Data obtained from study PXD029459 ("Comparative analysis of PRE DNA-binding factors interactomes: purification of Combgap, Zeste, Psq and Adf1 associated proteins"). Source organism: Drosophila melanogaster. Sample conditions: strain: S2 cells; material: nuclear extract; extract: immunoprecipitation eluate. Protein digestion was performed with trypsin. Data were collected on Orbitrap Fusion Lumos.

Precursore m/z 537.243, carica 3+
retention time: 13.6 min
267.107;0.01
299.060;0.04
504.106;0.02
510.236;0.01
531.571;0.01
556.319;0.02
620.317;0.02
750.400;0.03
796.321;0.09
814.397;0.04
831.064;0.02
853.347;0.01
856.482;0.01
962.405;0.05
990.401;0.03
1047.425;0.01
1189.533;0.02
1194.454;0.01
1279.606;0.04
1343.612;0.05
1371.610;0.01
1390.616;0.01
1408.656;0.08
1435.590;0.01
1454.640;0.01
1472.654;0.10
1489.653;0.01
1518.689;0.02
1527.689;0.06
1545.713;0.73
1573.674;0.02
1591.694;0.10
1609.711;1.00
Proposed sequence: HEEREDGHGM[+15.9949]IQR
ID confidence: 0.90
PTMs: oxidation on M10
Formula: C63H100N24O24S
Bond coverage: 8 of 12
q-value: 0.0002
From protein: Heat shock protein 27 (Hsp27, P02518)
Protein positions: 119-131
Species: Drosophila melanogaster
Precursor neutral mass: 1608.707 Da
Identified fragments:
267.107;0.01 (b2)
299.060;0.04 (unassigned)
504.106;0.02 (unassigned)
510.236;0.01 (unassigned)
531.571;0.01 (parent-17^3)
556.319;0.02 (y5-64)
620.317;0.02 (y5)
750.400;0.03 (y7-64)
796.321;0.09 (b6)
814.397;0.04 (y7)
831.064;0.02 (unassigned)
853.347;0.01 (b7)
856.482;0.01 (unassigned)
962.405;0.05 (a8)
990.401;0.03 (b8)
1047.425;0.01 (b9)
1189.533;0.02 (unassigned)
1194.454;0.01 (b10)
1279.606;0.04 (y11-64)
1343.612;0.05 (y11)
1371.610;0.01 (b12-64)
1390.616;0.01 (unassigned)
1408.656;0.08 (y12-64)
1435.590;0.01 (b12)
1454.640;0.01 (y12-18)
1472.654;0.10 (y12)
1489.653;0.01 (unassigned)
1518.689;0.02 (unassigned)
1527.689;0.06 (unassigned)
1545.713;0.73 (unassigned)
1573.674;0.02 (unassigned)
1591.694;0.10 (unassigned)
1609.711;1.00 (parent)